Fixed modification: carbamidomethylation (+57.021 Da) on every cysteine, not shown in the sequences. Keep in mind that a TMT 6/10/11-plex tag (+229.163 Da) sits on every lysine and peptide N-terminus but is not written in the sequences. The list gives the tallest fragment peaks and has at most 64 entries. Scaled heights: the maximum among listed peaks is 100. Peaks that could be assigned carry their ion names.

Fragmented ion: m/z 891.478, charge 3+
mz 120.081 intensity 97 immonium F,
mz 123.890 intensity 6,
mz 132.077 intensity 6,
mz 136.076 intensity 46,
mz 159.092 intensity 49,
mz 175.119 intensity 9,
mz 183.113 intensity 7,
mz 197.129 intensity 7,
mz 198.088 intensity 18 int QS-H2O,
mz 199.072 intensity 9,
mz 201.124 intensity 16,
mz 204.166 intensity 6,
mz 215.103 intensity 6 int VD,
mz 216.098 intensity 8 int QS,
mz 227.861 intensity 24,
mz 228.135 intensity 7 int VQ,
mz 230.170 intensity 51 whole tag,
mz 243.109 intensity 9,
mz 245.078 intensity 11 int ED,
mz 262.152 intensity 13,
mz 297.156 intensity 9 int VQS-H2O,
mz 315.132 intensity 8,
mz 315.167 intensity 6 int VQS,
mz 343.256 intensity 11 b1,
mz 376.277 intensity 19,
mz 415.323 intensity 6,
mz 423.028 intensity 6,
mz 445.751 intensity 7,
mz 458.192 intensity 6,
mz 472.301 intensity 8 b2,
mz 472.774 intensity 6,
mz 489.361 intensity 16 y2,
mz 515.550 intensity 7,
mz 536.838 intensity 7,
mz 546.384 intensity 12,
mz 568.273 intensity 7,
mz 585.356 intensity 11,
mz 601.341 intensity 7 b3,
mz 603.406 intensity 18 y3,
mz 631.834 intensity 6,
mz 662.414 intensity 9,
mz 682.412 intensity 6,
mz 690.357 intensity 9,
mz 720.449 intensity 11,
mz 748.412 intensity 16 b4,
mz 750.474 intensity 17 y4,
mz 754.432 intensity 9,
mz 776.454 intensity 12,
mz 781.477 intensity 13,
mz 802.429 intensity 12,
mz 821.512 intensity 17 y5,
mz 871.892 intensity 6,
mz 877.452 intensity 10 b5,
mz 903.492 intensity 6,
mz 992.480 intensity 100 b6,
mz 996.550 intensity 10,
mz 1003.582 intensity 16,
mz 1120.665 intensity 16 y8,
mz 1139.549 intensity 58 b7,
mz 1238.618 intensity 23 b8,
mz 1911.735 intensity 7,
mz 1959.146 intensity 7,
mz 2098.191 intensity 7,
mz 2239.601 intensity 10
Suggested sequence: IEEFEDFVQSVDIAAFNKI
ID confidence: high, 99%
Competing matches: none close
Chemical formula: C118[13C]8H192N24[15N]2O37
Intensity explained: 53%
Bond coverage: 13 of 18
Taxon: Drosophila melanogaster
Precursor neutral mass: 2671.412 Da

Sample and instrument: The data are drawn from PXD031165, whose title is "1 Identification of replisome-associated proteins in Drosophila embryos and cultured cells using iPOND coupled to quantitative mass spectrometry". The biological source of the sample is Drosophila melanogaster. Protease used: trypsin. Fragment ions were generated by HCD.